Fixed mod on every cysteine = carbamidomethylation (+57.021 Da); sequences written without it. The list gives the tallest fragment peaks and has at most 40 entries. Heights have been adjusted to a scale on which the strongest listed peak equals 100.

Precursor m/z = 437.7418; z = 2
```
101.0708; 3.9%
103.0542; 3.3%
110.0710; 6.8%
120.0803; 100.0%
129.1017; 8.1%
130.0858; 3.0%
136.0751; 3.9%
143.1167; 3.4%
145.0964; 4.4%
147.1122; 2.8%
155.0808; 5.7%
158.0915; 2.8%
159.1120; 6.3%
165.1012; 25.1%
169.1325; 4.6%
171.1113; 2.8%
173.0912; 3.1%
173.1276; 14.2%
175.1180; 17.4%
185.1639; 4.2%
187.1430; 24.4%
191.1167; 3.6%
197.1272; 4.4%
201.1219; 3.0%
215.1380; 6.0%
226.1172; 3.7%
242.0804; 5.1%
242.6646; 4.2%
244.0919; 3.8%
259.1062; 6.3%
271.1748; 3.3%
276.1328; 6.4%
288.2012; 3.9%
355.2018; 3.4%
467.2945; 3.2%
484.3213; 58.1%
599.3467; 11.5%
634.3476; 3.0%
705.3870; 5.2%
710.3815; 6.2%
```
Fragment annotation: 101.0708 -> imm(Q), 120.0803 -> imm(F), 158.0915 -> y1-NH3, 169.1325 -> internal-PV-CO, 175.1180 -> y1, 197.1272 -> internal-PV, 242.6646 -> y4 2+, 244.0919 -> internal-QD, 259.1062 -> b2-NH3, 271.1748 -> y2-NH3, 276.1328 -> b2, 288.2012 -> y2, 355.2018 -> y6-H2O 2+, 467.2945 -> y4-NH3, 484.3213 -> y4, 599.3467 -> y5, 710.3815 -> y6-NH3
Match: FQDPVLR (confidence 0.95)
Modifications: none; Theoretical neutral mass: 873.4709 Da; Precursor error: -2.1 ppm; Backbone bonds with an ion: 4 of 6; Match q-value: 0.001; Protein match: Vacuolar protein sorting-associated protein 1 (DASC09_013730, A0AAV5QIS5); Precursor neutral mass: 873.469 Da; Order not shown by the fragments: F1-Q2, P4-V5

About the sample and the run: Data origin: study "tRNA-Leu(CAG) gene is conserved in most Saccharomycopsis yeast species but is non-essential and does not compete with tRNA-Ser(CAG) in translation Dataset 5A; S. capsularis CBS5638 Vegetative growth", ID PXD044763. Sample: Saccharomycopsis capsularis. Cleaved with trypsin. Fragmentation by HCD; spectra measured on Q Exactive.